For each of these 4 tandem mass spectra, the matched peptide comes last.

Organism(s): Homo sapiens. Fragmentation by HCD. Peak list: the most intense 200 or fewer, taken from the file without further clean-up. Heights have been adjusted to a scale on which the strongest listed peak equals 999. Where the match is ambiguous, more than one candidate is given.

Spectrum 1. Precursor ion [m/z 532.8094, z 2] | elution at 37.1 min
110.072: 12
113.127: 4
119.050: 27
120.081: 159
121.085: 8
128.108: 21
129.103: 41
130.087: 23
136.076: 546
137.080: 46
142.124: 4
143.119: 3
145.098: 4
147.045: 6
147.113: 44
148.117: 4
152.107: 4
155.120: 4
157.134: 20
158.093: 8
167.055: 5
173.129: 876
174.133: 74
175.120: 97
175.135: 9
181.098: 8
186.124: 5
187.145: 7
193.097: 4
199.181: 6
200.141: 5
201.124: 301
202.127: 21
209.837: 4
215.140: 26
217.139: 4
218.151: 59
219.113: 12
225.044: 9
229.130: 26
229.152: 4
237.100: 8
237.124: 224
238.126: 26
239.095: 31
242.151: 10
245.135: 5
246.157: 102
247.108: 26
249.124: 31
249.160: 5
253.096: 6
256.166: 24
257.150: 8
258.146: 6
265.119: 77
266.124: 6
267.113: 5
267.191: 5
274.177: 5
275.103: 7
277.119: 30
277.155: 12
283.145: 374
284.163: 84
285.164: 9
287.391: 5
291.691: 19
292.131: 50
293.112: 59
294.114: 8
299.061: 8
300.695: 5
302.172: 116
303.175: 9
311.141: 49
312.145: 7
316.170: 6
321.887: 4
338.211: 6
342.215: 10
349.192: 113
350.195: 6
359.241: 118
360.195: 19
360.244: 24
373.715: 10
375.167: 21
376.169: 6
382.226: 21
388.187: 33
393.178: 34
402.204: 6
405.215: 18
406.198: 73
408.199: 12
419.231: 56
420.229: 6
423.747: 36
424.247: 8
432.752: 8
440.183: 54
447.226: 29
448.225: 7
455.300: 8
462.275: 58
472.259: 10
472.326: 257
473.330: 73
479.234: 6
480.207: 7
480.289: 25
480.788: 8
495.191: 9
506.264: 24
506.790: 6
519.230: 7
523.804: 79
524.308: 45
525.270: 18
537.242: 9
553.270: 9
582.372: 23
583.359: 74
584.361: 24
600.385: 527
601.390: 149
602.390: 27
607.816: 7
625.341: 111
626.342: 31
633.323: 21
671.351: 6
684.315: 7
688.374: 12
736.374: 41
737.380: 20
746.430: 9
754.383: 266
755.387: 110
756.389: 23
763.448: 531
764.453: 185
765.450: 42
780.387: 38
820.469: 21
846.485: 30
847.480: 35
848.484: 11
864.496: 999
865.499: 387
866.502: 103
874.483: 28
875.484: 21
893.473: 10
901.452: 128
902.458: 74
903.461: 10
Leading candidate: SLTYQLLAR
Match confidence: confident, 99%
Other possibilities: none found
Modifications: none
Chemical formula: C48H81N13O14
Precursor mass error: +1.6 ppm
Protein match: Beta-1,4-galactosyltransferase 3 (B4GALT3, O60512)
Explained peaks: imm Y at 136.076 | imm Y isotope at 137.080 | y1-NH3 at 158.093 | a2 at 173.129 | a2 isotope at 174.133 | y1 at 175.120 | a2 2nd isotope at 175.135 | internal LT-CO at 187.145 | b2 at 201.124 | b2 isotope at 202.127 | internal LT at 215.140 | y2-NH3 at 229.130 | internal TY-CO at 237.124 | internal TY-CO isotope at 238.126 | internal QL at 242.151 | y2 at 246.157 | internal TY-H2O at 247.108 | internal TY at 265.119 | internal TY isotope at 266.124 | a3 at 274.177 | b3-H2O at 284.163 | b3-H2O isotope at 285.164 | internal YQ at 292.131 | y5++ at 300.695 | b3 at 302.172 | b3 isotope at 303.175 | y3-NH3 at 342.215 | y3 at 359.241 | y3 isotope at 360.244 | y6-NH3++ at 373.715 | internal TYQ-H2O at 375.167 | internal TYQ-H2O isotope at 376.169 | y6++ at 382.226 | internal TYQ at 393.178 | internal YQL at 405.215 | y7-H2O++ at 423.747 | y7-H2O++ isotope at 424.247 | y7++ at 432.752 | b4-H2O at 447.226 | b4-H2O isotope at 448.225 | y4-NH3 at 455.300 | y4 at 472.326 | y4 isotope at 473.330 | y8-H2O++ at 480.289 | y8-H2O++ isotope at 480.788 | internal LTYQ at 506.264 | precursor-H2O++ at 523.804 | precursor-H2O++ isotope at 524.308 | y5-NH3 at 583.359 | y5-NH3 isotope at 584.361 | y5 at 600.385 | y5 isotope at 601.390 | y5 2nd isotope at 602.390 | b6-H2O at 688.374 | y6 at 763.448 | y6 isotope at 764.453 | y6 2nd isotope at 765.450 | y7-H2O at 846.485 | y7 at 864.496 | y7 isotope at 865.499 | y7 2nd isotope at 866.502

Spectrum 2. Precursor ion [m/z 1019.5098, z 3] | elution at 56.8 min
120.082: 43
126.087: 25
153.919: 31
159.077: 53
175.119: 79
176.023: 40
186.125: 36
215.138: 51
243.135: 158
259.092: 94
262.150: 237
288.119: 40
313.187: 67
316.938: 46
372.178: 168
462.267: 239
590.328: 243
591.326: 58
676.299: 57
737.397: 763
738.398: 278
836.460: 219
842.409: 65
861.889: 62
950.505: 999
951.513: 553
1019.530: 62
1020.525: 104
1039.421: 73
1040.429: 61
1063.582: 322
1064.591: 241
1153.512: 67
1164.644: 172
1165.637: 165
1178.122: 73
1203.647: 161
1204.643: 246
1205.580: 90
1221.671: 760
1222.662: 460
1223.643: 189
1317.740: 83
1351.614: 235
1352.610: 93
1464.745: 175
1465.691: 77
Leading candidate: [Acetyl]-TFC[Carbamidomethyl]SLDIC[Carbamidomethyl]LAQLEELGTLNVFQTVSR
Match confidence: probable, 90%
Other possibilities: none found
Modifications: acetylation on the N-terminus, carbamidomethylation on C3 and carbamidomethylation on C8
Chemical formula: C133H214N34O44S2
Precursor mass error: +2.7 ppm
Protein match: Tyrosine-protein phosphatase non-receptor type 9 (PTPN9, P43378)
Explained peaks: imm F at 120.082 | internal GT at 159.077 | y1 at 175.119 | internal TL at 215.138 | internal LE at 243.135 | internal EE at 259.092 | y2 at 262.150 | internal LAQ at 313.187 | internal LEE at 372.178 | y4 at 462.267 | y5 at 590.328 | y5 isotope at 591.326 | y6 at 737.397 | y6 isotope at 738.398 | y7 at 836.460 | y8 at 950.505 | y8 isotope at 951.513 | b8 at 1039.421 | b8 isotope at 1040.429 | y9 at 1063.582 | y9 isotope at 1064.591 | y10 at 1164.644 | y11-H2O at 1203.647 | y11-NH3 at 1204.643 | y11 at 1221.671 | y12-NH3 at 1317.740 | b11 at 1351.614 | b11 isotope at 1352.610

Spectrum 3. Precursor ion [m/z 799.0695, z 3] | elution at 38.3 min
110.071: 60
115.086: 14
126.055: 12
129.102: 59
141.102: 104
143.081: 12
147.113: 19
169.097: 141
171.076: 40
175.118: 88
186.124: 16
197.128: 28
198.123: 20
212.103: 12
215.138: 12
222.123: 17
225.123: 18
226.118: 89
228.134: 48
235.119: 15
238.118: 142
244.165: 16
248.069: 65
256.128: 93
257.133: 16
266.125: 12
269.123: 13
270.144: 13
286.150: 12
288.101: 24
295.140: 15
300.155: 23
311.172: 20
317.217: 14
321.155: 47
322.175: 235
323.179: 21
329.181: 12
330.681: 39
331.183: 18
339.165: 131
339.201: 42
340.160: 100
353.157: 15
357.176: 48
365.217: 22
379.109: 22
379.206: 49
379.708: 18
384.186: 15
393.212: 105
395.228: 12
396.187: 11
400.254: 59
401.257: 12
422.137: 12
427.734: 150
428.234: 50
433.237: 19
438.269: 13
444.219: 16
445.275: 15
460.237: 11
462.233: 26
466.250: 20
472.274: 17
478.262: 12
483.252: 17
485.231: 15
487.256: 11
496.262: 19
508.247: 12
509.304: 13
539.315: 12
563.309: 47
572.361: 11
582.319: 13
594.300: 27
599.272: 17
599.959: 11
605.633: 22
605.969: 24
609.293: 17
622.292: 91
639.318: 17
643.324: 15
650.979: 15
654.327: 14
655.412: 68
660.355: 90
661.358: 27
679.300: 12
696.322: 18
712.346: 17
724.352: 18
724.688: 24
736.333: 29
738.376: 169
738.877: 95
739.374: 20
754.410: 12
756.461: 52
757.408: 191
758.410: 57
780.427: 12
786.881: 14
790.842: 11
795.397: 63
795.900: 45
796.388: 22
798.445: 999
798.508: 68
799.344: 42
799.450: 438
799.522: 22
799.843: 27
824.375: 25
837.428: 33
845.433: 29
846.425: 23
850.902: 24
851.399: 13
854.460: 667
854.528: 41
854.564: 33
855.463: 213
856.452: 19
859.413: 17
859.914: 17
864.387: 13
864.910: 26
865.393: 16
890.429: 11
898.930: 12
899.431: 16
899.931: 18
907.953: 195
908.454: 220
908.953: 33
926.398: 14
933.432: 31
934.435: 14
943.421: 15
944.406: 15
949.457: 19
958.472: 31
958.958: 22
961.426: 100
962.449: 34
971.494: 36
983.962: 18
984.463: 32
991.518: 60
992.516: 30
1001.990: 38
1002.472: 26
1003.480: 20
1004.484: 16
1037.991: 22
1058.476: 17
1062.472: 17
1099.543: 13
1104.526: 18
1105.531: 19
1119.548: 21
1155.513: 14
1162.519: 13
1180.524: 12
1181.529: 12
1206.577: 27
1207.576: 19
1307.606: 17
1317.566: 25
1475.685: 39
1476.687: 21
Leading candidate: [Gln->pyro-Glu]-QIPASTPQNPATSQHPPPPPGHR
Match confidence: confident, 99%
Other possibilities: none found
Modifications: cyclisation to pyroglutamate on the N-terminus
Chemical formula: C105H159N33O32
Precursor mass error: +1.6 ppm
Protein match: T-cell surface antigen CD2 (CD2, P06729)
Explained peaks: imm H at 110.071 | internal PA-CO at 141.102 | internal PA at 169.097 | y1 at 175.118 | a2 at 197.128 | internal PQ-CO at 198.123 | internal NP at 212.103 | b2 at 225.123 | internal PQ at 226.118 | internal HP at 235.119 | internal PAS-H2O at 238.118 | internal PAS at 256.128 | internal PAS isotope at 257.133 | internal QH at 266.125 | internal PAT at 270.144 | b3 at 322.175 | b3 isotope at 323.179 | y6++ at 330.681 | y6++ isotope at 331.183 | internal PQN at 340.160 | internal SQH at 353.157 | internal PAST at 357.176 | a4 at 365.217 | y7++ at 379.206 | y7++ isotope at 379.708 | internal NPAT at 384.186 | b4 at 393.212 | y8++ at 427.734 | y8++ isotope at 428.234 | b5-H2O at 462.233 | y4 at 466.250 | internal PATSQ at 485.231 | y9++ at 496.262 | internal PQNPA at 508.247 | internal PQNPAT at 609.293 | internal PATSQH at 622.292 | y6-NH3 at 643.324 | y12++ at 654.327 | y6 at 660.355 | y6 isotope at 661.358 | y14++ at 738.376 | y14++ isotope at 738.877 | y14++ 2nd isotope at 739.374 | y7 at 757.408 | y7 isotope at 758.410 | y15-NH3++ at 786.881 | y15++ at 795.397 | y15++ isotope at 795.900 | y8-NH3 at 837.428 | y8 at 854.460 | y8 isotope at 855.463 | y17-NH3++ at 899.431 | y17-NH3++ isotope at 899.931 | y17++ at 907.953 | y17++ isotope at 908.454 | y17++ 2nd isotope at 908.953 | y18++ at 958.472 | y9 at 991.518 | y9 isotope at 992.516 | y19++ at 1001.990

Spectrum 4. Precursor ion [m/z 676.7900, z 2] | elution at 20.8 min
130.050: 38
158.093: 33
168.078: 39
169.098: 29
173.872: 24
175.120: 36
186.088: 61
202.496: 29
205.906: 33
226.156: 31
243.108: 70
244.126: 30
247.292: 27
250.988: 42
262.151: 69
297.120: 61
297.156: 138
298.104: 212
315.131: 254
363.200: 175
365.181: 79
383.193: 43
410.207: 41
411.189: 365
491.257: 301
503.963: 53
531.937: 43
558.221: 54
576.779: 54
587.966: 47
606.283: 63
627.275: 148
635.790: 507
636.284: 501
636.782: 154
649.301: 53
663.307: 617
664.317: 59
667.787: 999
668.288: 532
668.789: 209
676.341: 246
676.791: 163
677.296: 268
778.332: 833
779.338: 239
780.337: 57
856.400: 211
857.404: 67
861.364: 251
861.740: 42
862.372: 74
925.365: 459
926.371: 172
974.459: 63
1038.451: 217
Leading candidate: QGELM[Oxidation]DGDQTSR
Match confidence: probable, 90%
Other possibilities: none found
Modifications: oxidation on M5
Chemical formula: C51H85N17O24S
Precursor mass error: -1.4 ppm
Protein match: E3 ubiquitin-protein ligase RNF34 (RNF34, Q969K3)
Explained peaks: a2 at 158.093 | b2-H2O at 168.078 | y1 at 175.120 | b2 at 186.088 | y2 at 262.151 | b3-H2O at 297.120 | b3-NH3 at 298.104 | b3 at 315.131 | y3 at 363.200 | b4-H2O at 410.207 | b4-NH3 at 411.189 | y4 at 491.257 | b5-NH3 at 558.221 | y5 at 606.283 | y6 at 663.307 | precursor-H2O++ at 667.787 | precursor-H2O++ isotope at 668.288 | precursor-H2O++ 2nd isotope at 668.789 | precursor++ at 676.791 | precursor++ isotope at 677.296 | y7 at 778.332 | y7 isotope at 779.338 | y7 2nd isotope at 780.337 | y8 at 925.365 | y8 isotope at 926.371 | y9-CH4SO at 974.459 | y9 at 1038.451